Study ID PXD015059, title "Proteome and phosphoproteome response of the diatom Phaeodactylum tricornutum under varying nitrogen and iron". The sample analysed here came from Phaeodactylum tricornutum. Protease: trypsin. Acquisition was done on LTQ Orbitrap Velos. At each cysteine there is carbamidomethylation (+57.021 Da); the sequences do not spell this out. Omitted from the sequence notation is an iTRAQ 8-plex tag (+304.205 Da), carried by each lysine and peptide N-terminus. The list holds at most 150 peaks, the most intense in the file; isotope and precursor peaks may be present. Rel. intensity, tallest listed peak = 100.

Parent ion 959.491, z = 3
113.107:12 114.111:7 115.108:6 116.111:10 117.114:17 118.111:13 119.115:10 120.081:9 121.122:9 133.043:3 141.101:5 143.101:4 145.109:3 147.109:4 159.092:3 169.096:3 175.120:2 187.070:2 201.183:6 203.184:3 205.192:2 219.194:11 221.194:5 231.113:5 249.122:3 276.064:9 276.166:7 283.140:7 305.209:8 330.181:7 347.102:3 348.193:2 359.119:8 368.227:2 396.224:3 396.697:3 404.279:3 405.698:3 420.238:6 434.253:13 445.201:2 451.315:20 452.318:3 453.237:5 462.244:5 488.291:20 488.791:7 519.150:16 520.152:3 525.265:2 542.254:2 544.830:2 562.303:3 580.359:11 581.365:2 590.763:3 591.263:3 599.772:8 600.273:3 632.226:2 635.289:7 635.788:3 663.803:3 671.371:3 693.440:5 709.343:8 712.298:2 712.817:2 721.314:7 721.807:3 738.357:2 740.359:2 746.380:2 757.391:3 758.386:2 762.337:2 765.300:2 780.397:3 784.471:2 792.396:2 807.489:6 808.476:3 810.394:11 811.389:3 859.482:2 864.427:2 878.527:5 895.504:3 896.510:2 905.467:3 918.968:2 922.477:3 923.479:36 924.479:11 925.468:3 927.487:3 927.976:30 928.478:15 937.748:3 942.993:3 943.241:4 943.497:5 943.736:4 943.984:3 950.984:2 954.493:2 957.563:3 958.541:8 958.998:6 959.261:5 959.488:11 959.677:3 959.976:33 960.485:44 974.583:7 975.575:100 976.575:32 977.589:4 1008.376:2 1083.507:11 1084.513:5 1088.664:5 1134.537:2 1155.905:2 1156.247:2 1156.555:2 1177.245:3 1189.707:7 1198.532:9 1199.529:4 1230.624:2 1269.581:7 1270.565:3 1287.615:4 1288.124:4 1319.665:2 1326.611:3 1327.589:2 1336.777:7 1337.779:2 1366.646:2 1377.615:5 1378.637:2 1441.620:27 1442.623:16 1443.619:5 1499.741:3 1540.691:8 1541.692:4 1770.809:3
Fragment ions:
y1 +K: 451.315
y2 +E: 580.359
y3 +L: 693.440
y4 +N: 807.489
y5 +A: 878.527
y6 +P: 975.575
y6 2+: 488.291
y7 +I: 1088.664
y7 2+: 544.830
y8 +T: 1189.707
y9 +F: 1336.777
b1 +E: 434.253
b2 +Q: 562.303
b3 +M(ox): 709.343
b4 +T: 810.394
b5 +L: 923.479
b6 +C: 1083.507
b7 +D: 1198.532
b8 +A: 1269.581
b9 +G: 1326.611
b10 +D: 1441.620
b11 +V: 1540.691
y6-H2O: 957.563
b4-H2O: 792.396
b5-CH4SO: 859.482
b5-H2O: 905.467
b7-CH4SO: 1134.537
b10-CH4SO: 1377.615
b13-H2O: 1770.809
precursor 3+: 959.488
PA-CO internal: 141.101
PA internal: 169.096
DA internal: 187.070
FT-H2O internal: 231.113
FT internal: 249.122
CD internal: 276.064
PAN internal: 283.140
VFT-H2O internal: 330.181
CDA internal: 347.102
VFT internal: 348.193
DAGD internal: 359.119
IPAN internal: 396.224
PANLE internal: 525.265
immonium C(cam): 133.043
intact tag: 305.209
reporter: 113.107
reporter: 114.111
reporter: 115.108
reporter: 116.111
reporter: 117.114
reporter: 118.111
reporter: 119.115
reporter: 121.122
y1 isotope: 452.318
y6 2+ isotope: 488.791
y2 isotope: 581.365
b5 isotope: 924.479
y6 isotope: 976.575
b6 isotope: 1084.513
b7 isotope: 1199.529
y9 isotope: 1337.779
b10 isotope: 1442.623
b10 2nd isotope: 1443.619
b11 isotope: 1541.692
Match: EQM(ox)TLCDAGDVFTIPANLEK
Confidence: 99%
Elemental formula: C110[13C]14H202N30[15N]2O41S2; Calculated monoisotopic mass: 2875.4557 Da; Backbone bonds with an ion: 19 of 19; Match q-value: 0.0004; Source protein: Agmatinase (PHATRDRAFT_40880, B7GCN5); Residues the ladder does not order: none